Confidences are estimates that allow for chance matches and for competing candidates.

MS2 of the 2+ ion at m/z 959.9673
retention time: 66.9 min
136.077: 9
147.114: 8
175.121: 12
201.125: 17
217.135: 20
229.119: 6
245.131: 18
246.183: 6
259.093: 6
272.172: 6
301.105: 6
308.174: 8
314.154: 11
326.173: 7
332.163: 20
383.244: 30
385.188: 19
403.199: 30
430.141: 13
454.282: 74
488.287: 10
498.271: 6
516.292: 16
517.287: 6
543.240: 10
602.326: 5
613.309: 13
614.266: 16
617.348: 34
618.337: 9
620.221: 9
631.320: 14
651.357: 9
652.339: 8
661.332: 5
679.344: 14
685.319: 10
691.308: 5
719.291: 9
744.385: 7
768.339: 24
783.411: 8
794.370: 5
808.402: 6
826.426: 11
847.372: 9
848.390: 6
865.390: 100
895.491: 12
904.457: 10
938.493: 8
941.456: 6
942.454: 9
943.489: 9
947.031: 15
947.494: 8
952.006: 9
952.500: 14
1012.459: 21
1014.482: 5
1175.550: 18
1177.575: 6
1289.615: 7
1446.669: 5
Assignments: 147.114 = y1 +K | 246.183 = y2 +V | 383.244 = y3 +H | 454.282 = y4 +A | 617.348 = y5 +Y | 768.339 = y6 +C(triox) | 865.390 = y7 +P | 1012.459 = y8 +F | 1446.669 = y12 | 229.119 = b2 +DI | 326.173 = b3 +P | 631.320 = b6 +FSA | 744.385 = b7 +I | 613.309 = b6-H2O | 201.125 = a2 | 217.135 = PF-CO internal | 245.131 = PF internal | 308.174 = AHV internal | 314.154 = PFS-H2O internal | 332.163 = PFS internal | 403.199 = PFSA internal | 620.221 = PC(triox)YAH internal | 719.291 = PC(triox)YAHV internal | 136.077 = immonium Y
Suggested sequence: DIPFSAIYFPC(triox)YAHVK 0.90
Chemical formula: C91H127N19O25S; Matched intensity: 57%; Bond coverage: 13 of 15; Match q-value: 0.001; Measured neutral mass: 1917.920 Da; Order not fixed by the main ion series: D1-I2, S5-A6

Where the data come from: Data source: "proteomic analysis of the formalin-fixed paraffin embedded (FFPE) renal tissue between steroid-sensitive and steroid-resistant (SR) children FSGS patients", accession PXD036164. Sampled organism(s): Homo sapiens. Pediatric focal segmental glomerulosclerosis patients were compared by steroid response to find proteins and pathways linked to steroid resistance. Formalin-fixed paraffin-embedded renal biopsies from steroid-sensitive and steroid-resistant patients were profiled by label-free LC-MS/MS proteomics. Sample conditions: material: kidney biopsy, formalin-fixed paraffin-embedded; clinical group: focal segmental glomerulosclerosis (children). Digestion protease: trypsin. Run on Q Exactive HF, fragmented with HCD.